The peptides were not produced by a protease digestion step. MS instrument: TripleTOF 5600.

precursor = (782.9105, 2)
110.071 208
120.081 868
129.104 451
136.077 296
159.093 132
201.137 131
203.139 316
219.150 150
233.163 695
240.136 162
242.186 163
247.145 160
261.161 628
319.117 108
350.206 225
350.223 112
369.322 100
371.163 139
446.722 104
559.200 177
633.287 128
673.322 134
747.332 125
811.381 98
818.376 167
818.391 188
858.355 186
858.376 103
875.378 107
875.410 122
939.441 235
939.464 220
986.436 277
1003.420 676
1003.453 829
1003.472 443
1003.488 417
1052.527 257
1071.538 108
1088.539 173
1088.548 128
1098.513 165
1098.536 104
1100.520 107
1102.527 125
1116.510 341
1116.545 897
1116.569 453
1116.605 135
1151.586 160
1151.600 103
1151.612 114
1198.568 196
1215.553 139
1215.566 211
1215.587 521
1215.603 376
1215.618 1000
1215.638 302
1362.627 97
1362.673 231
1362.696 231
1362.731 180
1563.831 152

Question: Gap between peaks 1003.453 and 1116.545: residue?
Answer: Observed 113.092, residue mass 113.084, matched to leucine or isoleucine (L/I).

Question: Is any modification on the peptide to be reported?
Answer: Yes. Reportable: oxidation on M4.

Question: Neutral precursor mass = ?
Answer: 1563.806 Da. Working: subtract the proton mass 1.00728 from the m/z, then multiply by 2.

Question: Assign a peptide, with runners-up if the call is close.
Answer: LKEM[Oxidation]DNAGQLVFLA (prob. 0.99)

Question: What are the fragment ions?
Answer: 203.139 [y2], 350.206 [y3], 242.186 [b2], 633.287 [b5], 747.332 [b6], 818.376 [b7], 1003.453 [b9], 1116.545 [b10], 1215.603 [b11], 1362.673 [b12], 858.376 [b8-NH3], 986.436 [b9-NH3], 1098.536 [b10-H2O], 1151.600 [b11-CH4SO], 1198.568 [b11-NH3], 673.322 [b12-NH3++], 1088.539 [a10], 120.081 [F immonium]